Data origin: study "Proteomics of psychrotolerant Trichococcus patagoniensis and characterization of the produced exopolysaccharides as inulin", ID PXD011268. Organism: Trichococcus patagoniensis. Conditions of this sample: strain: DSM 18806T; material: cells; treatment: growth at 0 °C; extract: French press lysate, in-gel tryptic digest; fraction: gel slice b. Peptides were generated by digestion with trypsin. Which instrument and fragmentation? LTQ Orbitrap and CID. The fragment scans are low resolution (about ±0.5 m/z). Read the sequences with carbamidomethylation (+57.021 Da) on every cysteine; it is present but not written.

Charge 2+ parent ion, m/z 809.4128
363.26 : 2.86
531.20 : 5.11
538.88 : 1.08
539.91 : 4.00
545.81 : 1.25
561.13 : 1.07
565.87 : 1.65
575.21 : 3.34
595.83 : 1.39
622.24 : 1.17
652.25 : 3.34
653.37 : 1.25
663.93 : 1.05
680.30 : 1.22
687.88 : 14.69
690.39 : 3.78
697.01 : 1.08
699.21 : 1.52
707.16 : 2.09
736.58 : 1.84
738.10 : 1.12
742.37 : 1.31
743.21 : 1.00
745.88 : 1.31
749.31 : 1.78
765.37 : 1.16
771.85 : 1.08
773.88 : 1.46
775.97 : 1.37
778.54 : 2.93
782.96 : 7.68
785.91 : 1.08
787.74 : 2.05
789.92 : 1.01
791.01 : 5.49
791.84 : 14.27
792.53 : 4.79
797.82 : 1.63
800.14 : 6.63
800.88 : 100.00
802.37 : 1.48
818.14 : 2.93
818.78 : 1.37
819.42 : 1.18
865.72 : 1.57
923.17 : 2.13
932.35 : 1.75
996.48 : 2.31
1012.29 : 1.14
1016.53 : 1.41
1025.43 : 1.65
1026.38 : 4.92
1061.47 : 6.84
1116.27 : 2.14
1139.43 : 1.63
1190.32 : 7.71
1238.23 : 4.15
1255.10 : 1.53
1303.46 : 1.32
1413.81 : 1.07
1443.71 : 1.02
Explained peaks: 363.26 is y3 +STR | 575.21 is y5 +IV | 690.39 is y6 +D | 1061.47 is y9 +NEK | 531.20 is y9++ | 1190.32 is y10 +E | 652.25 is y11++ +I | 687.88 is y12++ +A | 539.91 is b5-NH3 | 1026.38 is b9-NH3
Matches: {"QDAIENEKDIVSTR": "secure"}
Chemical formula: C66H112N20O27
Theoretical neutral mass: 1616.8006 Da
Precursor error: +6.5 ppm
Protein: Fructose-1,6-bisphosphatase class 3 (fbp, A0A2T5IN67)
Observed mass: 1616.811 Da
Stretches of unproven order: Q1-D2, N6-K8, I10-V11, S12-R14